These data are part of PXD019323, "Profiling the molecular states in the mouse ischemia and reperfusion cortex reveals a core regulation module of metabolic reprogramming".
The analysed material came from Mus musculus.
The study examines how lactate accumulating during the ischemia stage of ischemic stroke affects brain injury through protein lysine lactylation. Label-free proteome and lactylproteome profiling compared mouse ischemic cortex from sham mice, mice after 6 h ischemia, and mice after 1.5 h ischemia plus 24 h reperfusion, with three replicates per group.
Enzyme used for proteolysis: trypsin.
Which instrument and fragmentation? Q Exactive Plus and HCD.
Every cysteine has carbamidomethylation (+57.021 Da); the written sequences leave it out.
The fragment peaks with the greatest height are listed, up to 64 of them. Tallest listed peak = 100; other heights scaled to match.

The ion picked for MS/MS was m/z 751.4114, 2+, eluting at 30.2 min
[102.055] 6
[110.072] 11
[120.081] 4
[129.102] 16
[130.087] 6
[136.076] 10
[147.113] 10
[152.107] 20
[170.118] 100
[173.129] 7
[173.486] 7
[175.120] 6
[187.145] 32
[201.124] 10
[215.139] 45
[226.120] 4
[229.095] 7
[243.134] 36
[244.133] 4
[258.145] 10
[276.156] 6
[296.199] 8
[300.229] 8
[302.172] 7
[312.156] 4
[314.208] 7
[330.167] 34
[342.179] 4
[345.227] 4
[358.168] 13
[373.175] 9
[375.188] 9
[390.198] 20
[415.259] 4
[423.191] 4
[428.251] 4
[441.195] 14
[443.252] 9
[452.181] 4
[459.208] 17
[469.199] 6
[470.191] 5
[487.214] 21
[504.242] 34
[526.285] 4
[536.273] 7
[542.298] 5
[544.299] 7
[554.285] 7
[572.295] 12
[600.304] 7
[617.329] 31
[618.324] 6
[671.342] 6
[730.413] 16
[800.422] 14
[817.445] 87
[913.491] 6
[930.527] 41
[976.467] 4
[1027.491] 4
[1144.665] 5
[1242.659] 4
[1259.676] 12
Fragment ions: {"102.055": "immonium E", "129.102": "y1-H2O", "130.087": "y1-NH3", "147.113": "y1", "173.129": "internal IS-CO", "201.124": "internal IS", "215.139": "a2", "229.095": "internal NN", "243.134": "b2", "258.145": "y2-H2O", "276.156": "y2", "296.199": "internal ISL-H2O", "314.208": "internal ISL", "330.167": "a3", "342.179": "internal LNN", "358.168": "b3", "373.175": "y3-NH3", "390.198": "y3", "415.259": "internal K[+86.0368]IS", "428.251": "internal SLLN", "443.252": "b7 2+", "459.208": "internal EDK[+86.0368]", "487.214": "y4-NH3", "504.242": "y4", "544.299": "a4", "554.285": "b4-H2O", "572.295": "b4", "600.304": "y5-NH3", "617.329": "y5", "730.413": "y6", "800.422": "y7-NH3", "817.445": "y7", "913.491": "y8-NH3", "930.527": "y8", "1144.665": "y9", "1242.659": "y10-NH3", "1259.676": "y10"}
Plausible peptides:
1. LEDK[+86.0368]ISLLNNEK (90%)
PTMs: hydroxyisobutyrylation on K4; Formula: C65H112N16O24; Monoisotopic mass: 1500.8035 Da; Share of listed intensity explained: 66%; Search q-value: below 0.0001; Protein match: RAB11-binding protein RELCH (Relch, Q148V7); Location: 362-373; Residues the ladder does not order: L1-E2